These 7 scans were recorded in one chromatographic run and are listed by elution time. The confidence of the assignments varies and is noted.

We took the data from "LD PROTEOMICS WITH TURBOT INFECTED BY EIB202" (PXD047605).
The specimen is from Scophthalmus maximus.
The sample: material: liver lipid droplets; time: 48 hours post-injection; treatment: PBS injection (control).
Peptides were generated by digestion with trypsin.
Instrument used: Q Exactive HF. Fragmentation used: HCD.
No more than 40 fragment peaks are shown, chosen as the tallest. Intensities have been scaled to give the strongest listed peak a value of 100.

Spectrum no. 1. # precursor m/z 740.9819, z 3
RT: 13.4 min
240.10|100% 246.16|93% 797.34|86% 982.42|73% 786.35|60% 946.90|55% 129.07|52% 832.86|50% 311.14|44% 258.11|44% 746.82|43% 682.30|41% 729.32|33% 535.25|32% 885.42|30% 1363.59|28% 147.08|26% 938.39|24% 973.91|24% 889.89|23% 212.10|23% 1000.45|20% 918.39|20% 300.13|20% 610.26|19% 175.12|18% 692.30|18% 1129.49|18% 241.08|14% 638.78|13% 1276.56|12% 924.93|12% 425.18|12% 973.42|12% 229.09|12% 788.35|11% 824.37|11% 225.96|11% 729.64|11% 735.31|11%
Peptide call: EQAGGNATESFEDVGH[+57.0215]SSDAR 75%
Explained peaks:
175.12: y1
246.16: y2
535.25: y5
786.35: y7
885.42: y8
1000.45: y9
1129.49: y10
1276.56: y11
638.78: y11(2+)
1363.59: y12
682.30: y12(2+)
746.82: y13(2+)
797.34: y14(2+)
832.86: y15(2+)
889.89: y16(2+)
918.39: y17(2+)
946.90: y18(2+)
982.42: y19(2+)
258.11: b2
729.32: b8
788.35: y14-H2O(2+)
938.39: y18-NH3(2+)
973.42: y19-H2O(2+)
973.91: y19-NH3(2+)
240.10: b2-H2O
241.08: b2-NH3
311.14: b3-H2O
425.18: b5-H2O
610.26: b7-H2O
735.31: parent-NH3(3+)
129.07: AG internal
229.09: GGN internal
300.13: AGGN internal

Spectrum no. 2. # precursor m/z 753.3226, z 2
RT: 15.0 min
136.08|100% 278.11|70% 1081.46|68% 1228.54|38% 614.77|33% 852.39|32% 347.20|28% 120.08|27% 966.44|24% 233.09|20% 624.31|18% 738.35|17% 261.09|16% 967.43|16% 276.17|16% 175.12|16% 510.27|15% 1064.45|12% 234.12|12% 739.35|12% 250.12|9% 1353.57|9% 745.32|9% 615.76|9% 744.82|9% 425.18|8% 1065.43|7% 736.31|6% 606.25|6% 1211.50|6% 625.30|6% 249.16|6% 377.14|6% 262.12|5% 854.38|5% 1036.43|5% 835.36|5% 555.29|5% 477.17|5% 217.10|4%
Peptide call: YNFN[+0.9840]NNNNYATR 55%; alternatively YNFNN[+0.9840]NNNYATR 45%
Explained peaks (best match):
175.12: y1
276.17: y2
347.20: y3
510.27: y4
624.31: y5
738.35: y6
852.39: y7
966.44: y8
1081.46: y9
1228.54: y10
614.77: y10(2+)
278.11: b2
425.18: b3
835.36: y7-NH3
1064.45: y9-NH3
606.25: y10-NH3(2+)
261.09: b2-NH3
250.12: a2
234.12: NF-CO internal
262.12: NF internal
120.08: imm F
136.08: imm Y

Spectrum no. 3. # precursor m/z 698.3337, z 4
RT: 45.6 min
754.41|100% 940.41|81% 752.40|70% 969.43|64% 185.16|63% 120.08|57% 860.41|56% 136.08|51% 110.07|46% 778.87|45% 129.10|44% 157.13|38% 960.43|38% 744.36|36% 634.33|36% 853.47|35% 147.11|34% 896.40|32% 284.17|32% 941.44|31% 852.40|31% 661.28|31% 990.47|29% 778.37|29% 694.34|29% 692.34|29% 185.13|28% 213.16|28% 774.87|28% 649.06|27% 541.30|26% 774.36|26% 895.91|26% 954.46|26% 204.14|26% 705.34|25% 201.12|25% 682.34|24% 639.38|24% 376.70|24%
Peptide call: VVHEM[+15.9949]N[+0.9840]GEDGVHLLSSSEVDELIHK 75%
Explained peaks:
147.11: y1
284.17: y2
639.38: y5
754.41: y6
853.47: y7
661.28: b12(2+)
774.36: b14(2+)
969.43: b18(2+)
129.10: y1-H2O
852.40: b16-H2O(2+)
895.91: b17-H2O(2+)
896.40: b17-NH3(2+)
960.43: b18-H2O(2+)
110.07: imm H
774.87: b14(2+) M+1

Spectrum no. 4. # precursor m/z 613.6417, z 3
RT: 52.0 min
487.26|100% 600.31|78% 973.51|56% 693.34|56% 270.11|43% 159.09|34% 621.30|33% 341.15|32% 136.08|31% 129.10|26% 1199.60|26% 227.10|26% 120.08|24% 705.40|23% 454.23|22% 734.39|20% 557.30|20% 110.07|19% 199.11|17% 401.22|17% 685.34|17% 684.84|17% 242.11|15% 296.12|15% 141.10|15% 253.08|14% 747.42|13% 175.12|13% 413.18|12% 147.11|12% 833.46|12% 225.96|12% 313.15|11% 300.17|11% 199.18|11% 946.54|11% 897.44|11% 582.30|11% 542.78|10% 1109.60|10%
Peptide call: [+57.0215]-DPALWPEPEAFKPER 55%; alternatively D[+57.0215]PALWPEPEAFKPER 10%
Explained peaks (best match):
175.12: y1
401.22: y3
747.42: y6
973.51: y8
487.26: y8(2+)
1199.60: y10
600.31: y10(2+)
693.34: y11(2+)
270.11: b2
341.15: b3
454.23: b4
542.78: y9-H2O(2+)
684.84: y11-NH3(2+)
242.11: a2
313.15: a3
199.11: PE-CO internal
227.10: PE internal
300.17: LW internal
413.18: WPE internal
120.08: imm F
159.09: imm W
685.34: y11-NH3(2+) M+1

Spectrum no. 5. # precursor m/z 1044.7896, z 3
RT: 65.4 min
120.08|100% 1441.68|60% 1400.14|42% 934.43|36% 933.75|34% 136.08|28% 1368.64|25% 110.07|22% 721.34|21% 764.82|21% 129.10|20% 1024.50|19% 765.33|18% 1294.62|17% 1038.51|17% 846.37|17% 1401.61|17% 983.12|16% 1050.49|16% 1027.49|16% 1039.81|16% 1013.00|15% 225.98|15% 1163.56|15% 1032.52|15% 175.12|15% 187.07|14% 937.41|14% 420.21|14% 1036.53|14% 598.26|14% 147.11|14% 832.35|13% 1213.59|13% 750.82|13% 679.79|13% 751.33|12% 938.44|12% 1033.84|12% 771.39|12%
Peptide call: DAFPN[+0.9840]GGM[+15.9949]HNLYGHYPFFLC[+57.0215]LEDESGK 85%; alternatively DAFPNGGM[+15.9949]HN[+0.9840]LYGHYPFFLC[+57.0215]LEDESGK 5%
Calculated monoisotopic mass: 3131.3430 Da
Explained peaks (best match):
147.11: y1
420.21: y4
937.41: y8
1050.49: y9
1441.68: y12
721.34: y12(2+)
1163.56: y19(2+)
1400.14: y24(2+)
933.75: y24(3+)
187.07: b2
764.82: b14(2+)
846.37: b15(2+)
129.10: y1-H2O
110.07: imm H
120.08: imm F
136.08: imm Y

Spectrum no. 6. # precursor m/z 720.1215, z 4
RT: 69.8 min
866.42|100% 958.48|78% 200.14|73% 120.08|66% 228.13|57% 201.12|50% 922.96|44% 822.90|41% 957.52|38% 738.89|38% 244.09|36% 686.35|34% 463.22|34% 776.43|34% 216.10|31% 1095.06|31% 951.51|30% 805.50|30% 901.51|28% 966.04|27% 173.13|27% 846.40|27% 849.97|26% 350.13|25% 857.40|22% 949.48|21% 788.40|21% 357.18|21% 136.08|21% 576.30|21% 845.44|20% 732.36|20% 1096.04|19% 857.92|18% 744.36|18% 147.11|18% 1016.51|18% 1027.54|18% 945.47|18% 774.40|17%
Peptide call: ISFDLLSSVALSGTN[+0.9840]HEGDQPPHLTLK 85%
Calculated monoisotopic mass: 2876.4556 Da
Explained peaks:
147.11: y1
805.50: y7
686.35: y12(2+)
822.90: y15(2+)
866.42: y16(2+)
922.96: y17(2+)
958.48: y18(2+)
1095.06: y21(2+)
201.12: b2
463.22: b4
576.30: b5
857.40: y16-H2O(2+)
949.48: y18-H2O(2+)
845.44: b8-H2O
173.13: a2
216.10: DQ-CO internal
244.09: DQ internal
350.13: SFD internal
120.08: imm F

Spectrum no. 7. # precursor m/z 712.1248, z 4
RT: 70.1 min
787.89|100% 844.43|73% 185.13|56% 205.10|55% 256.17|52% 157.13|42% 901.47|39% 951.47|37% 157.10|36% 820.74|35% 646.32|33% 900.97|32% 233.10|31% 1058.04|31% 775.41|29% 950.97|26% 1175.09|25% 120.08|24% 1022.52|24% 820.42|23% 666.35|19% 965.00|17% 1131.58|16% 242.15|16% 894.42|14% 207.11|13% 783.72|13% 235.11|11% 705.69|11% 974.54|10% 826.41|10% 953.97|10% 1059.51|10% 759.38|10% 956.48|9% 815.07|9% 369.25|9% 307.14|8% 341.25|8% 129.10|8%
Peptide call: IAALQSFADQLIGADH[+57.0215]YAKPEIFNR 70%
Explained peaks:
775.41: y6
974.54: y8
666.35: y10(2+)
759.38: y12(2+)
787.89: y13(2+)
844.43: y14(2+)
900.97: y15(2+)
965.00: y16(2+)
1022.52: y17(2+)
1058.04: y18(2+)
705.69: y18(3+)
1131.58: y19(2+)
1175.09: y20(2+)
783.72: y20(3+)
826.41: y21(3+)
185.13: b2
256.17: b3
369.25: b4
956.48: y16-NH3(2+)
157.13: a2
341.25: a4
207.11: SF-CO internal
235.11: SF internal
242.15: LQ internal
120.08: imm F
901.47: y15(2+) M+1